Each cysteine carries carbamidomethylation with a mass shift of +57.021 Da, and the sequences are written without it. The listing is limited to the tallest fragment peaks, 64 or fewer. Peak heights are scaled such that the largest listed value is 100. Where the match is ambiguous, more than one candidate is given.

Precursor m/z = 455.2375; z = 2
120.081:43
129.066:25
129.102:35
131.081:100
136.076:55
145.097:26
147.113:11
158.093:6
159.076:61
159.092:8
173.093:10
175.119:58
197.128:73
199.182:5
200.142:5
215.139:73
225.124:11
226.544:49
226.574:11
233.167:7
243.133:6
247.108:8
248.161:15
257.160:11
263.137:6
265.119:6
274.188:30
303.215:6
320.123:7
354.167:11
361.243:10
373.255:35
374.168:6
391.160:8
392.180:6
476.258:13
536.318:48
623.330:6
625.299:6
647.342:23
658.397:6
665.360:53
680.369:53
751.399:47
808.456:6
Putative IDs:
1. SAAGFDLTK 99%
Modifications: none
Elemental formula: C40H64N10O14
Calculated monoisotopic mass: 908.4603 Da
Matched intensity: 30%
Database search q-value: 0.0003
Observed mass: 908.460 Da
Order taken from the database: S1-A2, A3-D6
Peak labels:
120.081,Imm-F
129.102,y1-H2O
131.081,a2
147.113,y1
159.076,b2
248.161,y2
320.123,internal GFD
361.243,y3
391.160,internal AGFD
751.399,y7

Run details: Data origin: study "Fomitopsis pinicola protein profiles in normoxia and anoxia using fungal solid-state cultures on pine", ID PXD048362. The sample originates from Fomitopsis pinicola. Cleaved with trypsin. The instrument used was Orbitrap Exploris 480.